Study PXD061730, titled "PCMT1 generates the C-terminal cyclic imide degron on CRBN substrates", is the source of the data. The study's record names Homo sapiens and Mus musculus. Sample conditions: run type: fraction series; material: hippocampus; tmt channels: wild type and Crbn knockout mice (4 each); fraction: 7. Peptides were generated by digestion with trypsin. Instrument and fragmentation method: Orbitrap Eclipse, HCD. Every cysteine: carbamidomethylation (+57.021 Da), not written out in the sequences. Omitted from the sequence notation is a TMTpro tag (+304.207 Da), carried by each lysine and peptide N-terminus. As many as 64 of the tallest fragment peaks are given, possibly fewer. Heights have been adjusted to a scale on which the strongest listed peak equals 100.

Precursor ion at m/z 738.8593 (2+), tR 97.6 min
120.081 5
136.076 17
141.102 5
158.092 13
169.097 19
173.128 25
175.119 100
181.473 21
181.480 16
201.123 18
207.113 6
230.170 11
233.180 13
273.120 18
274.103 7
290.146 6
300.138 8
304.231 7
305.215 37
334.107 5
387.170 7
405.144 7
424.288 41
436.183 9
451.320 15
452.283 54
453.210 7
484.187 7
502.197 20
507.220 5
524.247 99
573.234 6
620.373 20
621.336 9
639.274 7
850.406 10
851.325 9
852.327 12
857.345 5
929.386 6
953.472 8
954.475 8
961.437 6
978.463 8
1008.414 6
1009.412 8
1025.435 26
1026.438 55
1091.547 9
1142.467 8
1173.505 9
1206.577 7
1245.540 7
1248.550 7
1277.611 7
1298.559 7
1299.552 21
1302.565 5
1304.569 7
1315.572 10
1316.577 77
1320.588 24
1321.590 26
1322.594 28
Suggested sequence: FPAMSDAYDR
Confidence in the match: very high
Mods: only the fixed ones | Error: +0.1 ppm | Bond coverage: 7 of 9 | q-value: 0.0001 | Measured neutral mass: 1475.704 Da
Annotated peaks: 175.119: y1, 524.247: y4, 452.283: b1, 424.288: a1, 305.215: cleaved tag, 1025.435: y9, 620.373: b3, 502.197: internal PAMSD, 169.097: internal PA, 273.120: y2-NH3, 136.076: Imm-Y, 158.092: y1-NH3, 436.183: y3-NH3, 954.475: b6+i, 953.472: b6, 300.138: internal PAM, 639.274: y5, 274.103: internal SDA, 387.170: internal PAMS, 453.210: y3, 405.144: internal AMSD, 573.234: internal PAMSDA, 290.146: y2, 1008.414: y9-NH3, 334.107: internal MSD, 141.102: internal PA-CO, 507.220: y4-NH3, 120.081: Imm-F, 857.345: y7